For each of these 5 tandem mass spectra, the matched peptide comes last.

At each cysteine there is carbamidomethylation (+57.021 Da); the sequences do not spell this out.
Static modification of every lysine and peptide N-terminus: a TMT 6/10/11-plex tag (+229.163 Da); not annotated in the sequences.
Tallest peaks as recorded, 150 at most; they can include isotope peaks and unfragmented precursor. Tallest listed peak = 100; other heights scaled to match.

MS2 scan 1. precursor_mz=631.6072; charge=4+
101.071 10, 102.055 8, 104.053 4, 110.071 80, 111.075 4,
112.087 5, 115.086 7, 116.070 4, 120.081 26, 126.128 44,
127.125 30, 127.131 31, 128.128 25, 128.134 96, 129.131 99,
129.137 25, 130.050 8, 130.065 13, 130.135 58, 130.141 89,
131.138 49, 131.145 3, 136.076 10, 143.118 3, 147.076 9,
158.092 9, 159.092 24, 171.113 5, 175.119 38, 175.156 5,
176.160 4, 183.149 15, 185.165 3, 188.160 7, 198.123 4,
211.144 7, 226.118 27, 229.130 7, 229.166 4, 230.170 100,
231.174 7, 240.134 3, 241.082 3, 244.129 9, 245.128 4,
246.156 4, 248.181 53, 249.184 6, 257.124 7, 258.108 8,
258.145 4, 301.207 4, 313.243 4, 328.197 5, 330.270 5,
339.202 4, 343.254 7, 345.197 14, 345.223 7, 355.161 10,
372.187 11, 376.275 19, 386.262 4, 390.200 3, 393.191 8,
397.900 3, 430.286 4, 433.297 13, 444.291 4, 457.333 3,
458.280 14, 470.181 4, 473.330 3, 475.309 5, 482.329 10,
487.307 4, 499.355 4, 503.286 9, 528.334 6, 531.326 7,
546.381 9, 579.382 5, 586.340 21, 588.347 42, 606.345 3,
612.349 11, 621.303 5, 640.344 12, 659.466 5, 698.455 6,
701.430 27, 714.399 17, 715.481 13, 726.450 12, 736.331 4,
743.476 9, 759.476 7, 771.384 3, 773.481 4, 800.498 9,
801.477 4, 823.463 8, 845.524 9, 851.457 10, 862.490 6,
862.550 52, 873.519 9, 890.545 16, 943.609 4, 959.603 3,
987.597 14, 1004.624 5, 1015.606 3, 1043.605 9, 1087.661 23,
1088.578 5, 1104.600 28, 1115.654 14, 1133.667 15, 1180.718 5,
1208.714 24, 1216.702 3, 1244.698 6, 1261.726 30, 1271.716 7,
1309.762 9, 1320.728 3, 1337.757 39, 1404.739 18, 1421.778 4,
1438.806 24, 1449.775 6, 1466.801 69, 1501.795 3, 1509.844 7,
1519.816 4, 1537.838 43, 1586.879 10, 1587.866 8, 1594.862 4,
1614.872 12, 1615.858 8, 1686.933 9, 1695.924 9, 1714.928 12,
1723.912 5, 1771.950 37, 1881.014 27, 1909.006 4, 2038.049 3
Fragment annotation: imm Q = 101.071, imm E = 102.055, imm H = 110.071, imm H 13C = 111.075, imm R-NH3 = 112.087, reporter ion = 126.128, reporter ion = 127.125, reporter ion = 127.131, reporter ion = 128.128, reporter ion = 128.134, reporter ion = 129.131, reporter ion = 129.137, reporter ion = 130.135, reporter ion = 130.141, reporter ion = 131.138, reporter ion = 131.145, y1-NH3 = 158.092, imm W = 159.092, y1 = 175.119, internal GSV-H2O = 226.118, y2-NH3 = 229.130, tag ion = 230.170, tag ion 13C = 231.174, internal IGS-H2O = 240.134, internal GSV = 244.129, y2 = 246.156, internal IGS = 258.145, y3-NH3 = 328.197, b1 = 345.197, y3 = 345.223, a2 = 430.286, y4 = 444.291, b2 = 458.280, y5 = 531.326, b3 = 586.340, y6 = 588.347, y7 = 701.430, b4 = 714.399, y8 = 800.498, a5 = 823.463, b5 = 851.457, a6 = 1180.718, b6 = 1208.714, a7 = 1309.762, b7-NH3 = 1320.728, b7 = 1337.757, a8 = 1438.806, b8-NH3 = 1449.775, b8 = 1466.801, a9 = 1509.844, b9-H2O = 1519.816, b9 = 1537.838, a10 = 1695.924, b10 = 1723.912
Candidate: DIQQHKEEAWVIGSVVAR
How sure: 99%
Other contenders: -
Modifications: only the fixed ones
Precursor mass error: -0.6 ppm
Residues the ladder does not order: none

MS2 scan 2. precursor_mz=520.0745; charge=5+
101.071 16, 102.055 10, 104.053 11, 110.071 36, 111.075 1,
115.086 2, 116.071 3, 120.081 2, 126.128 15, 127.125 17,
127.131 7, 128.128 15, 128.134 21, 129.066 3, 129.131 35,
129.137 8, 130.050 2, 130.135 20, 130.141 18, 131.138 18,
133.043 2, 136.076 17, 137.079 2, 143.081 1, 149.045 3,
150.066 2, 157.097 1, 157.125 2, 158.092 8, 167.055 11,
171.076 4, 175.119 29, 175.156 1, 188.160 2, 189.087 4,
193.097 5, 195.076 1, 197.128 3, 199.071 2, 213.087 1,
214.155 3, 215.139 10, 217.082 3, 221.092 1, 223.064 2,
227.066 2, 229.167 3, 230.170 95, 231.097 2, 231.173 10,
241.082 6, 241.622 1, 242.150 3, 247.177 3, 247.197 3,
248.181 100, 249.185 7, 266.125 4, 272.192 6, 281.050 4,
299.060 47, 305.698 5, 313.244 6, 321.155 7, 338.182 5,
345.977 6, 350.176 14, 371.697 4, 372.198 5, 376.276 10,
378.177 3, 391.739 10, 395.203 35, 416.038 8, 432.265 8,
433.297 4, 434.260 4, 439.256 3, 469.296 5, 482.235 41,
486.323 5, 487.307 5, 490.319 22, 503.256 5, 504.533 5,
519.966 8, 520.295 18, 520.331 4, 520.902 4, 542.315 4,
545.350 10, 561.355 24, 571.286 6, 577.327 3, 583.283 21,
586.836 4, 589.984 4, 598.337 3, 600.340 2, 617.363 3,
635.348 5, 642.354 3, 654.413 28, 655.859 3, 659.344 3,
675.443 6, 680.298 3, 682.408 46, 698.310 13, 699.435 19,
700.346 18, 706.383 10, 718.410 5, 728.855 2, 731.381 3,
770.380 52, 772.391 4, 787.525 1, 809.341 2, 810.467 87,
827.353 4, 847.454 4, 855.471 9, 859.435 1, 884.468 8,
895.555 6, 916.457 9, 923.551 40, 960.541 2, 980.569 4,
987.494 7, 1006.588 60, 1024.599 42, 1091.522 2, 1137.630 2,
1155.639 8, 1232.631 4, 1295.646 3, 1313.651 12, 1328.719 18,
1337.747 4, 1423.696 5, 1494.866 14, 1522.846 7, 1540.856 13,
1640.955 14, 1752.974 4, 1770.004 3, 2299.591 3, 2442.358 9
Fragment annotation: imm Q = 101.071, imm E = 102.055, imm M = 104.053, imm H = 110.071, imm H 13C = 111.075, reporter ion = 126.128, reporter ion = 127.125, reporter ion = 127.131, reporter ion = 128.128, reporter ion = 128.134, reporter ion = 129.131, reporter ion = 129.137, reporter ion = 130.135, reporter ion = 130.141, reporter ion = 131.138, imm Y = 136.076, imm Y 13C = 137.079, y1-NH3 = 158.092, internal TS-H2O = 171.076, y1 = 175.119, internal TS = 189.087, internal GY-CO = 193.097, internal TI-H2O = 197.128, internal DT-H2O = 199.071, internal QL-CO = 214.155, internal TI = 215.139, internal DT = 217.082, internal GY = 221.092, tag ion = 230.170, tag ion 13C = 231.173, y4++ = 241.622, internal QL = 242.150, internal HQ = 266.125, y2-NH3 = 321.155, y2 = 338.182, y3-NH3 = 378.177, y3 = 395.203, b2 = 432.265, internal KE-H2O = 469.296, y4 = 482.235, internal QK = 486.323, internal KE = 487.307, b3 = 545.350, y5 = 583.283, internal MQK = 617.363, b9++ = 642.354, a4 = 654.413, y6-H2O = 680.298, b4 = 682.408, y6 = 698.310, internal TMQK = 718.410, internal KEED = 731.381, y7-H2O = 809.341, b5 = 810.467, y7 = 827.353, a6 = 895.555, b6 = 923.551, b7-H2O = 1006.588, b7 = 1024.599, b8-H2O = 1137.630, b8 = 1155.639, y9-H2O = 1295.646, y9 = 1313.651, y10-H2O = 1423.696, b10 = 1640.955, b11-NH3 = 1752.974, b11 = 1770.004
Candidate: TTIHQLTMQKEEDTSGYR
How sure: 99%
Other contenders: -
Modifications: only the fixed ones
Precursor mass error: -0.3 ppm
Residues the ladder does not order: T1-T2

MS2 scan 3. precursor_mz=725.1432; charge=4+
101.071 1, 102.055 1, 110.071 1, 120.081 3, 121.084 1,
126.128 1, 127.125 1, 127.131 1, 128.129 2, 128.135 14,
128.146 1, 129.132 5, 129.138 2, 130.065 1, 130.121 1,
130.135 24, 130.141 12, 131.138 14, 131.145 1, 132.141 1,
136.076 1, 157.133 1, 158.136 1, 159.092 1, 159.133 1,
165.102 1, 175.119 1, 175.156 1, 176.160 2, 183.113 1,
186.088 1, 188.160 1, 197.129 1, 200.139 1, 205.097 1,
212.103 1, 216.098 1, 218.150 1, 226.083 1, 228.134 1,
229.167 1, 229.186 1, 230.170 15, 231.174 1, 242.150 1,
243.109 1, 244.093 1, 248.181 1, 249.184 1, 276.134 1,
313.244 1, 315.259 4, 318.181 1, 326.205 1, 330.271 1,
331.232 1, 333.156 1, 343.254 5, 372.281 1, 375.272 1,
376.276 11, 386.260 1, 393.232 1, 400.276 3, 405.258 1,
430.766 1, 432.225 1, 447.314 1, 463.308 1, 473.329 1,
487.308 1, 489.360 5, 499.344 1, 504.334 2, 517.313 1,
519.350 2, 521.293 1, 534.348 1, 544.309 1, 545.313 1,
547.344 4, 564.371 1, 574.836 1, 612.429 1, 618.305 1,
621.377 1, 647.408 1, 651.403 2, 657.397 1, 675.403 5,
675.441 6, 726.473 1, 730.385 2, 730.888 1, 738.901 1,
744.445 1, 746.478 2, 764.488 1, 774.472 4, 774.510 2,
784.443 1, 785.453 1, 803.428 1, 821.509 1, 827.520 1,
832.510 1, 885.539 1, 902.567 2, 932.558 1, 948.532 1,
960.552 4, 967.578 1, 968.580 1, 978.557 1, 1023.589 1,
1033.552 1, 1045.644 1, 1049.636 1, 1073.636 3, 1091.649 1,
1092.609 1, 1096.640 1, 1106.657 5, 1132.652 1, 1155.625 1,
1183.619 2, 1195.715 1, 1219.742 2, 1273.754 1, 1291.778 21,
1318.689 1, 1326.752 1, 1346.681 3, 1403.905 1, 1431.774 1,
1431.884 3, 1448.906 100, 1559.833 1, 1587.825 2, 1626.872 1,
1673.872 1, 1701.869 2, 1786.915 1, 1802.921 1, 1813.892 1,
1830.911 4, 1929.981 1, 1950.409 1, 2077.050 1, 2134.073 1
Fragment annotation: imm Q = 101.071, imm E = 102.055, imm F = 120.081, imm F 13C = 121.084, reporter ion = 126.128, reporter ion = 127.125, reporter ion = 127.131, reporter ion = 128.129, reporter ion = 128.135, reporter ion = 129.132, reporter ion = 129.138, reporter ion = 130.135, reporter ion = 130.141, reporter ion = 131.138, reporter ion = 131.145, reporter ion 13C = 132.141, imm Y = 136.076, tag ion = 230.170, tag ion 13C = 231.174, y3++ = 326.205, y1 = 376.276, b4++ = 430.766, y2-NH3 = 487.308, y2 = 504.334, y3 = 651.403, b8++ = 730.385, b8++ 13C = 730.888, y4-H2O = 746.478, y4 = 764.488, y5 = 821.509, y6 = 968.580, b5 = 1023.589, a6 = 1155.625, b6 = 1183.619, a7 = 1318.689, b7 = 1346.681, a9 = 1559.833, b9 = 1587.825, a10 = 1673.872, b10 = 1701.869, a11 = 1802.921, b11-NH3 = 1813.892, b11 = 1830.911, b12 = 1929.981, b13 = 2077.050, b14 = 2134.073
Candidate: GSEKYCYLQNEVFGLFQK
How sure: 90%
Other contenders: -
Modifications: only the fixed ones
Precursor mass error: +1.2 ppm
Residues the ladder does not order: G1-K4

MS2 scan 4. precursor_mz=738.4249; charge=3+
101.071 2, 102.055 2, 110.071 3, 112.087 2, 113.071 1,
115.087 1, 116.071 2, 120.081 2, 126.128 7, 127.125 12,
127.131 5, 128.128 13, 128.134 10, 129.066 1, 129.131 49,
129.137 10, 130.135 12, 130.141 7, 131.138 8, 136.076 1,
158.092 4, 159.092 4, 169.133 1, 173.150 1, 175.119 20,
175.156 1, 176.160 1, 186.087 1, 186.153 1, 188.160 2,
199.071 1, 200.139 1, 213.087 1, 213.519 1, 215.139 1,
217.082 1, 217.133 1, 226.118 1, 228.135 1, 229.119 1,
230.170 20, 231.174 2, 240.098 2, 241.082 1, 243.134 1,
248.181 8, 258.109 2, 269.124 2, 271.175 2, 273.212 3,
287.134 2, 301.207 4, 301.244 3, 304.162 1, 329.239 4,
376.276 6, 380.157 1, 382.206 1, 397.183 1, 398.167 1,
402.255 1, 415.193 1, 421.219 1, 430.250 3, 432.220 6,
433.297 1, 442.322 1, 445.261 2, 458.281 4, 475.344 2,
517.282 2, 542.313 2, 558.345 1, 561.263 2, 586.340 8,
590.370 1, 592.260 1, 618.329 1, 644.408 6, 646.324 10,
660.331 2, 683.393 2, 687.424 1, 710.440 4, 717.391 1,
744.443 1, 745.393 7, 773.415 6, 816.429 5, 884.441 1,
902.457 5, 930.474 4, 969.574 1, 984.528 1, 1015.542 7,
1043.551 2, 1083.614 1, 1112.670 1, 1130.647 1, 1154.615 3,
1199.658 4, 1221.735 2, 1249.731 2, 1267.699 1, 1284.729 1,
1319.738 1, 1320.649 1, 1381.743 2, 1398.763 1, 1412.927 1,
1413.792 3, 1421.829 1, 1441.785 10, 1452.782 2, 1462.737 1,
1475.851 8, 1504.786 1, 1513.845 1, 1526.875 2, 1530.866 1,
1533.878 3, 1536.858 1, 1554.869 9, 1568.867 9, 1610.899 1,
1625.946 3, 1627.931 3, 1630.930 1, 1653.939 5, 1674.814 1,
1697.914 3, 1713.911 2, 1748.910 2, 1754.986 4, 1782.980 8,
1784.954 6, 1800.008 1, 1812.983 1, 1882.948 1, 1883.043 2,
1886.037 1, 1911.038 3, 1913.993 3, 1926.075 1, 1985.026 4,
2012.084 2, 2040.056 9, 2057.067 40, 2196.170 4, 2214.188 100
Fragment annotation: imm Q = 101.071, imm E = 102.055, imm R-NH3 = 112.087, reporter ion = 126.128, reporter ion = 127.125, reporter ion = 127.131, reporter ion = 128.128, reporter ion = 128.134, reporter ion = 129.131, reporter ion = 129.137, reporter ion = 130.135, reporter ion = 130.141, reporter ion = 131.138, y1-NH3 = 158.092, y1 = 175.119, tag ion = 230.170, tag ion 13C = 231.174, y2-NH3 = 271.175, a1 = 301.244, b1 = 329.239, b2 = 458.281, y10++ = 542.313, a3 = 558.345, b3 = 586.340, y6 = 644.408, b4 = 683.393, y9 = 969.574, y10 = 1083.614, b8 = 1130.647, y12-NH3 = 1319.738, y14-NH3 = 1513.845, y14 = 1530.866, y15-NH3 = 1610.899, y15 = 1627.931, b14 = 1713.911, b15 = 1812.983, b16 = 1926.075
Candidate: VEQPPPPRNPLDGSVLLR
How sure: 90%
Other contenders: -
Modifications: only the fixed ones
Precursor mass error: -0.1 ppm
Residues the ladder does not order: P5-R8, P10-D12, G13-S14

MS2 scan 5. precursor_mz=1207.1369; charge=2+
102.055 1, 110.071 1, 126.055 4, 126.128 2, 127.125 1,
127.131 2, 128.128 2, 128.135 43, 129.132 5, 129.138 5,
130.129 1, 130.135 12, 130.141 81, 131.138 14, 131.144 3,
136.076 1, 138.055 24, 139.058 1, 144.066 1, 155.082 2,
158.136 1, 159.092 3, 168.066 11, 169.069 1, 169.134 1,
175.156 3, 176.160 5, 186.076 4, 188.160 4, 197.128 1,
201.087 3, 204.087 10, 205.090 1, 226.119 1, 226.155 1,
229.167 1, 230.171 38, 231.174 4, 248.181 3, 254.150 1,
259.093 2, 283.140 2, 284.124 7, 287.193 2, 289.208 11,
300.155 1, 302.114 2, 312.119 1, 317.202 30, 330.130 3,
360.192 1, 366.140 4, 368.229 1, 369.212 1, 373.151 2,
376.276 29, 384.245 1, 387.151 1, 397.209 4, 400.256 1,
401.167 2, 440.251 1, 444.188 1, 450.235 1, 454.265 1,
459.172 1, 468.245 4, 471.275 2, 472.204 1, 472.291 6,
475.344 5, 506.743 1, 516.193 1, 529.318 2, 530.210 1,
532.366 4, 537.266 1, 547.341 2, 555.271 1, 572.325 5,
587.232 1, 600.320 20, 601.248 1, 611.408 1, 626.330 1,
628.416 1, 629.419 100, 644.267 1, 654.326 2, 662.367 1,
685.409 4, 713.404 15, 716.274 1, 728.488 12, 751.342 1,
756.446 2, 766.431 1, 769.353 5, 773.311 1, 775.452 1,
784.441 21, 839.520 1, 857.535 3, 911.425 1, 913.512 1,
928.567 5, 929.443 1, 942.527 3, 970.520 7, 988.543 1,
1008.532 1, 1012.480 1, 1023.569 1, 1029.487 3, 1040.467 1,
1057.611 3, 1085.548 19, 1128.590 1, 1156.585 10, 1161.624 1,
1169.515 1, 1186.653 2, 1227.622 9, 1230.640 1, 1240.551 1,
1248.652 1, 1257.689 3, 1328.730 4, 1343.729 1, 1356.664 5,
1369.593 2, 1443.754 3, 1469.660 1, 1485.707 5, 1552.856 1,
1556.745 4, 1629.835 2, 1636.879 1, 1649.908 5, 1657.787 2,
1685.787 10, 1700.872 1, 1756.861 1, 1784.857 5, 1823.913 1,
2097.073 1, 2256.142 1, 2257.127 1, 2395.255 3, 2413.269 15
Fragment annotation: imm E = 102.055, reporter ion = 126.128, reporter ion = 127.125, reporter ion = 127.131, reporter ion = 128.128, reporter ion = 128.135, reporter ion = 129.132, reporter ion = 129.138, reporter ion = 130.129, reporter ion = 130.135, reporter ion = 130.141, reporter ion = 131.138, reporter ion = 131.144, internal PG = 155.082, imm W = 159.092, internal VP-CO = 169.134, internal VP = 197.128, internal AE = 201.087, tag ion = 230.171, tag ion 13C = 231.174, internal VPG = 254.150, internal EE = 259.093, internal PGE = 284.124, a1 = 289.208, internal GEL = 300.155, internal WD = 302.114, internal AEE-H2O = 312.119, b1 = 317.202, internal AEE = 330.130, internal AWD = 373.151, y1 = 376.276, internal DAAE = 387.151, internal PGEL = 397.209, internal AAEE = 401.167, internal AWDA = 444.188, internal EEAE = 459.172, internal PGELA = 468.245, b3 = 471.275, y2 = 475.344, y3 = 532.366, a4 = 572.325, b4 = 600.320, y4-H2O = 611.408, y4 = 629.419, internal PGELAW = 654.326, a5 = 685.409, b5 = 713.404, y5 = 728.488, a6 = 756.446, b6-H2O = 766.431, b6 = 784.441, y6-H2O = 839.520, y6 = 857.535, y7 = 928.567, a7 = 942.527, b7 = 970.520, y8 = 1057.611, b8 = 1085.548, a9 = 1128.590, b9 = 1156.585, y9 = 1186.653, b10 = 1227.622, y10 = 1257.689, y11 = 1328.730, b11 = 1356.664, y12 = 1443.754, b12 = 1485.707, b13 = 1556.745, y13 = 1629.835, a14 = 1657.787, b14 = 1685.787, y14 = 1700.872, a15 = 1756.861, b15 = 1784.857, y18 = 2097.073, prec = 2413.269
Candidate: SPGELAWDAAEEAEVPGVK
How sure: 99%
Other contenders: -
Modifications: only the fixed ones
Precursor mass error: +0.6 ppm
Residues the ladder does not order: P2-G3

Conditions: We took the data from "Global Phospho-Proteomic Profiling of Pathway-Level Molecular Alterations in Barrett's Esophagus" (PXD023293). The sample derives from Homo sapiens. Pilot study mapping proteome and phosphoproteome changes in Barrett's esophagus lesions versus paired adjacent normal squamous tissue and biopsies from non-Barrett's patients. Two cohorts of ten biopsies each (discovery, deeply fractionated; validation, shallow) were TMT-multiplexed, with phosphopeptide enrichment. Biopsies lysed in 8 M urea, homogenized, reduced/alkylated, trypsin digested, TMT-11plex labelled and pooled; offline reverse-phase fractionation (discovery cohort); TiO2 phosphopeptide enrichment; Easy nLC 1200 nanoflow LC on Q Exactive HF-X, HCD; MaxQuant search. Digested with trypsin. Source instrument: Q Exactive HF-X. Peaks come from MaxQuant's processed lists, in which most multiply charged fragments are given as 1+.